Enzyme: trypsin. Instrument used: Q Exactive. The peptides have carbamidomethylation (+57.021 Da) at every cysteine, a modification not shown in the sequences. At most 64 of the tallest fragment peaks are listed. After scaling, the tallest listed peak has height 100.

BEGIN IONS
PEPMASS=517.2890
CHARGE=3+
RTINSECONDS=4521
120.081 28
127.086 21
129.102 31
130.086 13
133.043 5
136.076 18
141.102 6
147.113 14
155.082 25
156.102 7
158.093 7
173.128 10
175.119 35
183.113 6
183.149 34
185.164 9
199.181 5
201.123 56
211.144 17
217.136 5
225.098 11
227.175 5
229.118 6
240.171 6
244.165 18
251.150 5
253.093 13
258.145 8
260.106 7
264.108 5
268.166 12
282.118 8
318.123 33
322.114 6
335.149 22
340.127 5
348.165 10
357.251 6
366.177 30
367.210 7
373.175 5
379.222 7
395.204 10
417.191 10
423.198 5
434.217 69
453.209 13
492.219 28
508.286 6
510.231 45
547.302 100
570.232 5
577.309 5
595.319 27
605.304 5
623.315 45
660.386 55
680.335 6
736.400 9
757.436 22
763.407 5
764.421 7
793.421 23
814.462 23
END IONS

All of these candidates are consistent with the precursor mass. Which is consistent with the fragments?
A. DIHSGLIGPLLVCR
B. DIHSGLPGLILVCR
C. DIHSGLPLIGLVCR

Candidate A, DIHSGLIGPLLVCR. Tally of matched b and y ions: 15 for A, 10 for B and 9 for C.

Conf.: very high, 99%
Peaks accounted for: {"int(GP-CO)": 127.09, "C(cam) immonium": 133.04, "int(GP)": 155.08, "y1-NH3": 158.09, "y1": 175.12, "int(PL-CO)": 183.15, "int(LI-CO)": 199.18, "a2": 201.12, "int(PL)": 211.14, "int(HS)": 225.10, "int(LI)": 227.18, "b2": 229.12, "int(IH)": 251.15, "int(SGL)": 258.15, "int(VC)": 260.11, "int(HSG-H2O)": 264.11, "int(IGP)": 268.17, "int(HSG)": 282.12, "y2-NH3": 318.12, "y2": 335.15, "b3-H2O": 348.17, "b3": 366.18, "y6++": 379.22, "int(IHSG)": 395.20, "y3-NH3": 417.19, "y3": 434.22, "b4": 453.21, "b5-H2O": 492.22, "b5": 510.23, "y4": 547.30, "a6": 595.32, "b6-H2O": 605.30, "b6": 623.32, "y5": 660.39, "b7": 736.40, "y6": 757.44, "b8": 793.42, "y7": 814.46}